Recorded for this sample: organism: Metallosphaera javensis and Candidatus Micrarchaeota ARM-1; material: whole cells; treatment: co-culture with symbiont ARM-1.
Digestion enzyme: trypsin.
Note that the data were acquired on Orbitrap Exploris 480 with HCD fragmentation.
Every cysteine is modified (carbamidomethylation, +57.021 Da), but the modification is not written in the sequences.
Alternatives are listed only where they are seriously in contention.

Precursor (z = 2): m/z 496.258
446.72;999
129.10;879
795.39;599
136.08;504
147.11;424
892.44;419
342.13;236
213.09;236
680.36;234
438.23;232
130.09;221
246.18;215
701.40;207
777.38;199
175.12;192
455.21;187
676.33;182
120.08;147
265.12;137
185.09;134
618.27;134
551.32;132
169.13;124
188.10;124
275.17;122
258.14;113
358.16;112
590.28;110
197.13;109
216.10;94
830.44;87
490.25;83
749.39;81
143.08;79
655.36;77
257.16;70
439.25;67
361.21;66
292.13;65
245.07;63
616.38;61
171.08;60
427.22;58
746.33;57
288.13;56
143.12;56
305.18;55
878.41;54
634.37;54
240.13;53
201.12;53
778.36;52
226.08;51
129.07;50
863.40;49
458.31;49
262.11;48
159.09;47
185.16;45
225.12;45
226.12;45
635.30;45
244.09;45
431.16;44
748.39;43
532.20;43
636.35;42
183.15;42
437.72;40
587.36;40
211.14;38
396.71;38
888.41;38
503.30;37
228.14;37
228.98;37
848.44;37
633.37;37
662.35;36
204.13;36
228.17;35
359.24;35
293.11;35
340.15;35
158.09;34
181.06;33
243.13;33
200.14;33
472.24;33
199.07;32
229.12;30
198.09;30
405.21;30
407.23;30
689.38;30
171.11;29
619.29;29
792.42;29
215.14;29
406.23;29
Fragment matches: 147.11 (y1 +K), 275.17 (y2 +Q), 438.23 (y3 +Y), 551.32 (y4 +L), 680.36 (y5 +E), 795.39 (y6 +D), 892.44 (y7 +P), 446.72 (y7²⁺), 197.13 (b2 +VP), 129.10 (y1-H2O), 130.09 (y1-NH3), 257.16 (y2-H2O), 258.14 (y2-NH3), 662.35 (y5-H2O), 777.38 (y6-H2O), 778.36 (y6-NH3), 437.72 (y7-H2O²⁺), 169.13 (a2), 185.09 (internal-PD-CO), 213.09 (internal-PD), 215.14 (internal-EL-CO), 225.12 (internal-EL-H2O), 243.13 (internal-EL), 245.07 (internal-DE), 292.13 (internal-YQ), 342.13 (internal-PDE), 358.16 (internal-DEL), 405.21 (internal-LYQ), 455.21 (internal-PDEL), 618.27 (internal-PDELY), 746.33 (internal-PDELYQ), 136.08 (immonium Y)
Proposed peptide: VPDELYQK (prob. 0.99)
Mods: none
Chemical formula: C45H70N10O15
Calculated monoisotopic mass: 990.5022 Da
Explained intensity: 63%
Measured neutral mass: 990.501 Da